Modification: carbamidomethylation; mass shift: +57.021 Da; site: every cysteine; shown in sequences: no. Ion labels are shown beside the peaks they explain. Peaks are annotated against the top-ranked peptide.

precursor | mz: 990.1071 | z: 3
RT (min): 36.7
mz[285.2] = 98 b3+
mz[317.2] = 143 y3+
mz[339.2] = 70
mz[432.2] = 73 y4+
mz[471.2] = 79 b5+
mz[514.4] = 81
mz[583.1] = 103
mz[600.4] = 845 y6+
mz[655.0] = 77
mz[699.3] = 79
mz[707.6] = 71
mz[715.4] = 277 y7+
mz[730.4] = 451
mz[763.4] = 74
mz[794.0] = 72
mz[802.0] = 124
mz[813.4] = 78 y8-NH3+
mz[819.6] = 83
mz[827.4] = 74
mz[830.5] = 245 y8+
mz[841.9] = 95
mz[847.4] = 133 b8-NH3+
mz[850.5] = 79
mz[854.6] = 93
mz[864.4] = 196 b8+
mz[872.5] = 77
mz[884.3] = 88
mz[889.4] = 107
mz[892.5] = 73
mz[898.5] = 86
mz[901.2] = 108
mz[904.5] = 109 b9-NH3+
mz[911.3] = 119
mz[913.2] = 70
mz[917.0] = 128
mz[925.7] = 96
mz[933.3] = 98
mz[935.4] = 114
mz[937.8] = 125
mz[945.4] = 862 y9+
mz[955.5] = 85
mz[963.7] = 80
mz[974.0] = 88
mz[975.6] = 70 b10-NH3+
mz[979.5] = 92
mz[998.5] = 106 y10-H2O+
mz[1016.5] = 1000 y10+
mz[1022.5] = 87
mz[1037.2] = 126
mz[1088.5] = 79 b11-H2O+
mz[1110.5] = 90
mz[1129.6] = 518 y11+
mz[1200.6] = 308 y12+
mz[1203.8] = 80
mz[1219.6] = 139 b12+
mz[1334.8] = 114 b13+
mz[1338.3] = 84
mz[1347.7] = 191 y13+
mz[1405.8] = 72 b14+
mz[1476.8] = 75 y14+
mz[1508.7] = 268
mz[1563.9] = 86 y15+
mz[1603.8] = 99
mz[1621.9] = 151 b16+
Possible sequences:
* GNLSVDDYGANLDASEFALADDDPADAAR, 0.99
Formula: C124H186N34O51
Theoretical neutral mass: 2967.3006 Da
Precursor error: -0.4 ppm
Matched intensity: 60%
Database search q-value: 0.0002

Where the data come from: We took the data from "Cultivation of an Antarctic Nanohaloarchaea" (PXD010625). Conditions of this sample: run type: fraction series; organism: Candidatus Nanohaloarchaeum antarcticus with Halorubrum lacusprofundi (enrichment co-culture); material: cells (whole cell protein extract); extract: SDS-PAGE gel slice, in-gel trypsin digest; fraction: gel slice 52-95 kDa. Digestion of the proteins employed trypsin. Spectra from Orbitrap Fusion Lumos. The fragment scans are low resolution (about ±0.5 m/z).